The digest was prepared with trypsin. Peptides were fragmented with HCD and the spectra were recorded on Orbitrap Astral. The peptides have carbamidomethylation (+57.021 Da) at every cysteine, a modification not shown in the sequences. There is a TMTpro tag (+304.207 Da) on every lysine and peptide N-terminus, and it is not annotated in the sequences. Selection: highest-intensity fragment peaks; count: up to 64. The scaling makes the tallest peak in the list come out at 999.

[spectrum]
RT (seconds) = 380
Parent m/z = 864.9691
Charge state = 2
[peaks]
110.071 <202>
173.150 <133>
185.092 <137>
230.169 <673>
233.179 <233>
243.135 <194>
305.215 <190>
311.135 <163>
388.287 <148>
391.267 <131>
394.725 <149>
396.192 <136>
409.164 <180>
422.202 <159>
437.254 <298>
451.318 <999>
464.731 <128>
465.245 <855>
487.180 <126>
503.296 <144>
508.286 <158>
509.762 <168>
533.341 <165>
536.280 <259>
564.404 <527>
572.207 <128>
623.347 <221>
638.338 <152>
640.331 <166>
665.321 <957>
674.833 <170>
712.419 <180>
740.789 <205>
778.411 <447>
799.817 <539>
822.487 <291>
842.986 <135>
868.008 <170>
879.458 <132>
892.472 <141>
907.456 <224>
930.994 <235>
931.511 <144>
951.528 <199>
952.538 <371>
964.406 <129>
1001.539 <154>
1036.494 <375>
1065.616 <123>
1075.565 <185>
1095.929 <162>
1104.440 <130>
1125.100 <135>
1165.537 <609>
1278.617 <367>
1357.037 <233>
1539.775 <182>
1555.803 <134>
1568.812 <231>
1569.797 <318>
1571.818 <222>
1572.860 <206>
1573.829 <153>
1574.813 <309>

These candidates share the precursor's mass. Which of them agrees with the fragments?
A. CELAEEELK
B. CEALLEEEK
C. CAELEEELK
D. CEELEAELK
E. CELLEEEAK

C fits best.

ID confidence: firm, 99%
Labelled peaks:
ion	m/z
y1	451.318
y2	564.404
y4	822.487
y5	951.528
b1	465.245
b2	536.280
b3	665.321
b4	778.411
b5	907.456
b6	1036.494
b7	1165.537
b8	1278.617
a1	437.254
a2	508.286
a5	879.458
internal EL	243.135
tag ion	305.215